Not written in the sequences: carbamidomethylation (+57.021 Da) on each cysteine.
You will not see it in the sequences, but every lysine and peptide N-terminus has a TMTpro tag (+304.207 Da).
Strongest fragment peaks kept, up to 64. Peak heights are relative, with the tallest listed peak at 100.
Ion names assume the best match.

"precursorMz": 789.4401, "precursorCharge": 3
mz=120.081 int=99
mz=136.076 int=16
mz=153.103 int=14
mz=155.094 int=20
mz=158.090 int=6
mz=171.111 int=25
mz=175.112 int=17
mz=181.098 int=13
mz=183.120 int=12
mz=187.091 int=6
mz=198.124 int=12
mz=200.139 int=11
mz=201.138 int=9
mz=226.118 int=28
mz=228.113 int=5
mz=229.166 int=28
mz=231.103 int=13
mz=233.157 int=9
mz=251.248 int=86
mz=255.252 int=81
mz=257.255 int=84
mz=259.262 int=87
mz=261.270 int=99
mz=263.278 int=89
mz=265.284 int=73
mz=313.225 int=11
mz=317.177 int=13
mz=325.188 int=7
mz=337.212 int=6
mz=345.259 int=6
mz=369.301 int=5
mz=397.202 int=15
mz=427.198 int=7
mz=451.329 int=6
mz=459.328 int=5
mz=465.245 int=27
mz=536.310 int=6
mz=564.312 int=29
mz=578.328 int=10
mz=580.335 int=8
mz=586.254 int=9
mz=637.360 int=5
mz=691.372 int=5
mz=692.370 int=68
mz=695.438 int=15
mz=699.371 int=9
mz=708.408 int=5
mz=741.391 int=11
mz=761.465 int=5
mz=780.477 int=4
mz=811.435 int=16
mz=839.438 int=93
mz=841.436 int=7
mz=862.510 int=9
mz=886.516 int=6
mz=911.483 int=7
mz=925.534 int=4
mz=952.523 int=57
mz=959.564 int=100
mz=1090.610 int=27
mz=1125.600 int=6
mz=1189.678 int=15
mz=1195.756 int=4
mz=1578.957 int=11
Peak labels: 120.08 [Imm-F], 158.09 [y1-NH3], 325.19 [internal PQV], 465.25 [b1], 564.31 [b2], 692.37 [b3], 761.47 [y6], 839.44 [b4], 862.51 [y7], 952.52 [b5], 959.56 [y8], 1090.61 [y9], 1189.68 [y10]
Proposed sequence: CVQFLPQVMPTFLNVIR
P(correct): 99%
Mass error: +0.4 ppm
Bonds covered: 10 of 16
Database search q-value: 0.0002
Precursor neutral mass: 2365.298 Da
Residues the ladder does not order: P6-Q7, F12-R17

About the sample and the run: This sample is of Cricetulus griseus origin. Enzymatic digestion was performed using trypsin. Recorded on timsTOF Pro.